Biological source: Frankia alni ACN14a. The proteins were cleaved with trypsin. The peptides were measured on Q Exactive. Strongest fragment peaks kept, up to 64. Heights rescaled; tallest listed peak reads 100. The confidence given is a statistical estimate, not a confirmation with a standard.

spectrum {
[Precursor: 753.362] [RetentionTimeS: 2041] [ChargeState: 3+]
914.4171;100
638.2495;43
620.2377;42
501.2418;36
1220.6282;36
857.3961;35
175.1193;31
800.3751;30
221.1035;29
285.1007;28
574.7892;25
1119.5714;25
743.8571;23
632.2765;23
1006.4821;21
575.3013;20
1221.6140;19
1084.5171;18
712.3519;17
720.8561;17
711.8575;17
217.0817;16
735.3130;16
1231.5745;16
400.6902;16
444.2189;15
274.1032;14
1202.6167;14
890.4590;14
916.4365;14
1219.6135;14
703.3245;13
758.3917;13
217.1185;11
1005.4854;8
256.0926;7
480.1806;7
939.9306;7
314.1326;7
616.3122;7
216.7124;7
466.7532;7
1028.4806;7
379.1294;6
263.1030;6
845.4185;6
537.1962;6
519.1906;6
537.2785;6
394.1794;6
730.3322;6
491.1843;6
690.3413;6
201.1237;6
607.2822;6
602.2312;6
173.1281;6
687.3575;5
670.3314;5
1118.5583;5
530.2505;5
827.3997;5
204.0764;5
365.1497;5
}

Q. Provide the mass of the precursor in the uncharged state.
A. Computed: 2257.064 Da. Method: (m/z − 1.00728) × 3.

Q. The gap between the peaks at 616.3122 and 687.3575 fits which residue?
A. With a residue mass of 71.0371, alanine (A) matches the gap of 71.0453.

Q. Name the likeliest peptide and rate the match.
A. KVADAMAASAGGGSGLGGPAMGGPDR 99%

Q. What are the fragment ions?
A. 175.1193 y1; 444.2189 y4; 501.2418 y5; 632.2765 y6; 703.3245 y7; 800.3751 y8; 400.6902 y8++; 857.3961 y9; 914.4171 y10; 1084.5171 y12; 616.3122 b6; 687.3575 b7; 758.3917 b8; 845.4185 b9; 1231.5745 b15; 670.3314 b7-NH3; 827.3997 b9-H2O; 607.2822 b15-H2O++; 720.8561 b18-H2O++
Apparently also in the isolation window: M[Oxidation]HTLDSLDAESLR, 2+, precursor 752.36. Ions: 285.1007 b2; 690.3413 y6; 890.4590 y8; 1005.4854 y9; 1219.6135 y11